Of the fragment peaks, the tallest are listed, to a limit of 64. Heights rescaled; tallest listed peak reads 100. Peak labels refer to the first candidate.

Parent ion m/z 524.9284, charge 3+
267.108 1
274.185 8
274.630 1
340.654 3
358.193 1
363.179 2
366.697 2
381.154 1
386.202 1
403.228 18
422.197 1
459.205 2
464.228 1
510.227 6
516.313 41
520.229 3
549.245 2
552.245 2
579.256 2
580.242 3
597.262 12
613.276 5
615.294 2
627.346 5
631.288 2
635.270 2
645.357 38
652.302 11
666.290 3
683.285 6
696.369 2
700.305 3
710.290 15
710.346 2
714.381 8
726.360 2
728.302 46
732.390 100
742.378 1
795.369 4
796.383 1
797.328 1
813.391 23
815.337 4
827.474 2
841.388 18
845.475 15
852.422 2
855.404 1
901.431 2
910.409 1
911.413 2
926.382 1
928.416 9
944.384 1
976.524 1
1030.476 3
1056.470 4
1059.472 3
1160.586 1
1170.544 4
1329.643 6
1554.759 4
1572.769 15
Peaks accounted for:
- HE internal, 267.108
- y2, 274.185
- b3-18, 363.179
- y6^2, 366.697
- y3-17, 386.202
- y3, 403.228
- SELE internal, 459.205
- b4, 510.227
- y4, 516.313
- b9-18^2, 520.229
- b5-18, 579.256
- b5-17, 580.242
- b5, 597.262
- y5-18, 627.346
- y5, 645.357
- a6, 700.305
- b6-18, 710.290
- y6-18, 714.381
- b6, 728.302
- y6, 732.390
- a7, 813.391
- b7, 841.388
- y7, 845.475
- b8-18, 910.409
- b8, 928.416
- y8, 976.524
- b10, 1170.544
- y11, 1329.643
- precursor, 1572.769
Putative peptide: N[Deamidated]KHESMISELEVR
Estimated probability: 25%
Runners-up: something else, probability 75%
Observed mass: 1571.763 Da

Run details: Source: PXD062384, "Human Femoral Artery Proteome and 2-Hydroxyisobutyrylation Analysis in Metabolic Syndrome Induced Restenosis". The sample was sourced from Homo sapiens. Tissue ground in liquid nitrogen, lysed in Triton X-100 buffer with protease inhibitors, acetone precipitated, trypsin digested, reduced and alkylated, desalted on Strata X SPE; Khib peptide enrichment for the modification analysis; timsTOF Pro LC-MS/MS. Proteolytic enzyme: trypsin. The mass spectrometer was timsTOF Pro. Processing: isotope clusters collapsed and converted to charge 1; other peaks left as measured.